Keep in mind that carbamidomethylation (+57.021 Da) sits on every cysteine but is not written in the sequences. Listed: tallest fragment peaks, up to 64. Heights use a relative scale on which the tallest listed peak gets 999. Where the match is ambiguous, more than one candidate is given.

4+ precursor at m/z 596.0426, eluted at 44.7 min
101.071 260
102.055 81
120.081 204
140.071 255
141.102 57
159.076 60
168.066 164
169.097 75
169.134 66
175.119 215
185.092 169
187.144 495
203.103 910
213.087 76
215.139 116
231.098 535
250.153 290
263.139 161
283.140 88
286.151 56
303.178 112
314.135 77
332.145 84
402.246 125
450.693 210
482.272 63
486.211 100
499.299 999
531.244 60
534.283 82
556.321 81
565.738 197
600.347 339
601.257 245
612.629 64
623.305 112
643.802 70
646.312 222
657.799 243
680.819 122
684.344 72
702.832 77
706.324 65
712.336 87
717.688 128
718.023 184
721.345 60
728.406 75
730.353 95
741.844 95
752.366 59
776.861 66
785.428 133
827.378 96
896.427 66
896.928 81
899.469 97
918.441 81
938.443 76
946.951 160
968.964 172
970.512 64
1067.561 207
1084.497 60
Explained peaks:
y1	175.119
y2	303.178
y3	402.246
y4	499.299
y4++	250.153
y5	600.347
y6	728.406
y7	785.428
y8	899.469
y9	970.512
y10	1067.561
y10++	534.283
y13++	702.832
y14++	752.366
y17++	918.441
y18++	968.964
b2	231.098
b3	332.145
y2-NH3	286.151
y4-NH3	482.272
b2-H2O	213.087
b3-H2O	314.135
a2	203.103
internal-PA-CO	141.102
internal-TG	159.076
internal-PA	169.097
internal-TI-CO	187.144
internal-TI	215.139
internal-PAN	283.140
immonium Q	101.071
immonium E	102.055
immonium F	120.081
Top candidate: TETITGFQVDAIPANGQTPVQR, carrying a potassium ion in place of a proton (+37.956 Da) at an undetermined site
Confidence in the match: 90%
Source protein: Fibronectin (Fn1, P11276)
Protein positions: 1928-1949
Taxon: Mus musculus

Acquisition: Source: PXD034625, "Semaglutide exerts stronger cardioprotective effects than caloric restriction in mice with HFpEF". This one is from Mus musculus. Proteolysis was carried out with trypsin. Fragmentation used: HCD.